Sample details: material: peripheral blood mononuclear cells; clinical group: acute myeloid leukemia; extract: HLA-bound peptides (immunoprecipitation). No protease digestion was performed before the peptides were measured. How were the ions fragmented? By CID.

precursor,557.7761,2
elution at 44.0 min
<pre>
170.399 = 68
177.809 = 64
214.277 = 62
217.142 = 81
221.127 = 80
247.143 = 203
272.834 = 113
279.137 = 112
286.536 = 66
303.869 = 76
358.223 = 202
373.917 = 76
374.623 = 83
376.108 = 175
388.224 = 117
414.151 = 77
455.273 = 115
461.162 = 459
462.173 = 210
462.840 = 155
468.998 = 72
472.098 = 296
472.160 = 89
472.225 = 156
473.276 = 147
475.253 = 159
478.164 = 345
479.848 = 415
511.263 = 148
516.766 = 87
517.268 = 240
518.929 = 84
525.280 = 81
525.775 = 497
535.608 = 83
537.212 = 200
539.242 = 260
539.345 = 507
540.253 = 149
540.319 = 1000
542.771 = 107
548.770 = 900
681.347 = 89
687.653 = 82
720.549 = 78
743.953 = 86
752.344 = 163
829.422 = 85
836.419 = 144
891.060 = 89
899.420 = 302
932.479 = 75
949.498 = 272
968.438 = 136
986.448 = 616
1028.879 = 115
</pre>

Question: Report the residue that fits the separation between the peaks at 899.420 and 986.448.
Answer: Gap: 87.028 | Match: serine (S) | Residue mass: 87.032

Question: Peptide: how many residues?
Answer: It contains 9 residues.

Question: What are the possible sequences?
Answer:
1. KSFSKEELM[+15.9949]: almost certain, 99%

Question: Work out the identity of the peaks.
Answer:
279.137 y2
475.253 b8^2
525.775 precursor-CH4SO^2
548.770 precursor-H2O^2
752.344 y6
836.419 b7
899.420 y7
932.479 b8-NH3
949.498 b8
968.438 y8-H2O
986.448 y8

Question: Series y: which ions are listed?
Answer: y2, y6, y7 and y8.

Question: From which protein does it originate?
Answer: Nucleolar protein 56 (NOP56, O00567), residues 510 to 518.